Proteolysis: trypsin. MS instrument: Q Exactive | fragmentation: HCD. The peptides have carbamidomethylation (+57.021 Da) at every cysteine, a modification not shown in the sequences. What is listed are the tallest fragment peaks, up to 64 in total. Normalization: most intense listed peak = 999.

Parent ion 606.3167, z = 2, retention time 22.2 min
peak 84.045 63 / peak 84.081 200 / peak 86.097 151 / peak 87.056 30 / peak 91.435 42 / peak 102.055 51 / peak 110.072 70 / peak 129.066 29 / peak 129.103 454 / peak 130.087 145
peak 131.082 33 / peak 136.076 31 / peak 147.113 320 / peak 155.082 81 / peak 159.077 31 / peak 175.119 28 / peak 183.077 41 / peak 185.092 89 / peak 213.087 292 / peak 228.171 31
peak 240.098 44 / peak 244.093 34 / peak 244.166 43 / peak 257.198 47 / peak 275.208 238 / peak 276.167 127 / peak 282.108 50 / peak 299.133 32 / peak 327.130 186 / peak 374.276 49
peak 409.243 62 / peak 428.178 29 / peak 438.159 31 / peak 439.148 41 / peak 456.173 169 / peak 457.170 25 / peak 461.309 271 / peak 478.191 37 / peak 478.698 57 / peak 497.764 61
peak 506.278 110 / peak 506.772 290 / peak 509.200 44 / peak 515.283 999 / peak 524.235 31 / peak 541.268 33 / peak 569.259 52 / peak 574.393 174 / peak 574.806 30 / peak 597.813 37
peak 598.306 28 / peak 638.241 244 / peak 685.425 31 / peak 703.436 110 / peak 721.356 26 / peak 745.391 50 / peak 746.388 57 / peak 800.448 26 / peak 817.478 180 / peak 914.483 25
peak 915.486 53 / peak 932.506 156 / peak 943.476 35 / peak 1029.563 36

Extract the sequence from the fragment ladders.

Precursor neutral mass is 1210.619 Da (m/z 606.3167, charge state 2+).

Reading the y ions from the C-terminus, with water plus a proton (19.018) as the start:
y1 147.113: +128.095 = K
y2 275.208: +128.095 = K
y3 374.276: +99.068 = V
y4 461.309: +87.033 = S
y5 574.393: +113.084 = L/I
y6 703.436: +129.043 = E
y7 817.478: +114.042 = N
y8 932.506: +115.028 = D
y9 1029.563: +97.057 = P
From the end of the y ladder to the whole peptide (MH+): 182.06 = a gap (residues unknown)

b series, read from the N-terminus, beginning at a proton (1.007):
b? 183.077: +182.070 = a gap (residues unknown)
b? 509.200: +326.123 = a gap consistent with Y + Y
b? 638.241: +129.041 = E

Combined: <182.070>PDNELSVKK. These steps give only the mass of each gap. I and L are not distinguished.

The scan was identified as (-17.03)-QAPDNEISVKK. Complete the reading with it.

182.070: (-17.03)-QA, 182.069 by calculation
Total: 1210.619 Da calculated, 1210.619 Da from the precursor.

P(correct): 0.99
Annotated peaks:
a1	84.045
imm(K-NH3)	84.081
imm(L/I)	86.097
imm(N)	87.056
imm(E)	102.055
y1-H2O	129.103
y1-NH3	130.087
y1	147.113
a2	155.082
b2	183.077
PD-CO internal	185.092
PD internal	213.087
VK internal	228.171
NE internal	244.093
y2-H2O	257.198
y2	275.208
PDN internal	327.130
y3	374.276
y7^2+	409.243
PDNE internal	456.173
y4	461.309
y9-H2O^2+	506.278
y9-NH3^2+	506.772
b5	509.200
y9^2+	515.283
PDNEI internal	569.259
y5	574.393
b6	638.241
y6-H2O	685.425
y6	703.436
y7-NH3	800.448
y7	817.478
y8-NH3	915.486
y8	932.506
y9	1029.563